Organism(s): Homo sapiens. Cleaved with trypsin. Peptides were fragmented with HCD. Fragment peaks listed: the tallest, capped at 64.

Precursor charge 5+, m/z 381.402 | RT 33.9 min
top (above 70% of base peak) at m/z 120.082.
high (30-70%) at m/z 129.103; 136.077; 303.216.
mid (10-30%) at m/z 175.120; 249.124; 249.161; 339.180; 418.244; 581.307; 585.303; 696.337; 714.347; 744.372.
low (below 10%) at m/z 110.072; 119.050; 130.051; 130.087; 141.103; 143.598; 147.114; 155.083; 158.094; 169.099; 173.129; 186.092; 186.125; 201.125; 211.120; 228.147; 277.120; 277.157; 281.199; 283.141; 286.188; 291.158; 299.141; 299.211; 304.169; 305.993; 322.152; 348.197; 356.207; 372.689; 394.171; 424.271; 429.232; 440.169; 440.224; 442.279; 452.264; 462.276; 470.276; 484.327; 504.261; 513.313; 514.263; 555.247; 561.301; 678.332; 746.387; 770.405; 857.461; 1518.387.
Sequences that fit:
1. FEARIEDGKLYYDKR [99%]
Modified residues: none
Theoretical neutral mass: 1901.9636 Da
Organism: Homo sapiens
Fragment matches: 120.08 is imm. F; 136.08 is imm. Y; 143.60 is y2-NH3++; 158.09 is y1-NH3; 175.12 is y1; 186.13 is GK internal; 228.15 is AR internal; 249.12 is a2; 249.16 is LY-CO internal; 277.12 is b2; 277.16 is LY internal; 286.19 is y2-NH3; 291.16 is y4++; 299.21 is GKL internal; 303.22 is y2; 348.20 is y8+++; 372.69 is y5++; 418.24 is y3; 429.23 is y6++; 440.22 is LYY internal; 462.28 is GKLY internal; 470.28 is EARI internal; 504.26 is b4; 514.26 is RIED internal; 555.25 is LYYD internal; 581.31 is y4; 744.37 is y5; 746.39 is b6; 857.46 is y6